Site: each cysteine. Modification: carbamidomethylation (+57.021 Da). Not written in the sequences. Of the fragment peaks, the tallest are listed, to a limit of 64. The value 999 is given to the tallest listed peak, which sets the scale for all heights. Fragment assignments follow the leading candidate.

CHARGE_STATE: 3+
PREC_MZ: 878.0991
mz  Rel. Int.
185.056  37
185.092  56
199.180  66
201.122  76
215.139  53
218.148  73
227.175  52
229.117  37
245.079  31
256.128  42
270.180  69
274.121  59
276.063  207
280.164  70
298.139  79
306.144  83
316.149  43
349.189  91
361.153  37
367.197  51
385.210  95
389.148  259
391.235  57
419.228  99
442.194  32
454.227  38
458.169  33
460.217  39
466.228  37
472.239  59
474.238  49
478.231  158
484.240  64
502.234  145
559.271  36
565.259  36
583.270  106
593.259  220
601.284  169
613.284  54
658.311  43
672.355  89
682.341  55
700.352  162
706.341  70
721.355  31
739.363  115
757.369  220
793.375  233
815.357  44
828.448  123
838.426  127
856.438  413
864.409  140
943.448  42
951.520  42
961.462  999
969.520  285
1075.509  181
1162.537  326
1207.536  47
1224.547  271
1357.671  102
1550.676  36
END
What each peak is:
mz,ion
218.148,y2
349.189,y3
478.231,y4
593.259,y5
706.341,y6
793.375,y7
864.409,y8
961.462,y9
1075.509,y10
1162.537,y11
1550.676,y14
185.092,b2
385.210,b4
472.239,b5
601.284,b6
700.352,b7
757.369,b8
856.438,b9
969.520,b10
1357.671,b13
201.122,y2-NH3
460.217,y4-H2O
943.448,y9-H2O
280.164,b3-H2O
367.197,b4-H2O
454.227,b5-H2O
583.270,b6-H2O
682.341,b7-H2O
739.363,b8-H2O
838.426,b9-H2O
951.520,b10-H2O
270.180,a3
672.355,a7
828.448,a9
199.180,int II-CO
227.175,int II
229.117,int EV
256.128,int PAS
274.121,int IC
276.063,int CD
298.139,int SEV-H2O
316.149,int SEV
389.148,int ICD
484.240,int PASLD
502.234,int IICD
613.284,int PASLDE
Suggested sequence: PSLSSEVGVIICDISNPASLDEMAK (0.99)
Formula: C111H186N28O41S2
Precursor mass error: -0.6 ppm
Share of listed intensity explained: 86%
Bonds covered: 20 of 24
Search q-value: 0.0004
Protein match: Saccharopine dehydrogenase-like oxidoreductase (Sccpdh, Q8R127)
Position in protein: 66-90
Taxon: Mus musculus

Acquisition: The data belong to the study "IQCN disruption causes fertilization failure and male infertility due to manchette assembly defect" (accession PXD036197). Sample organism: Mus musculus. Recorded for this sample: strain: C57BL/6J; material: testis; time: 8 weeks of age; extract: calmodulin immunoprecipitation eluate. Proteins were cut into peptides with trypsin. For these measurements the instrument was Q Exactive HF. The software merged each recognised isotope cluster into one peak at charge 1.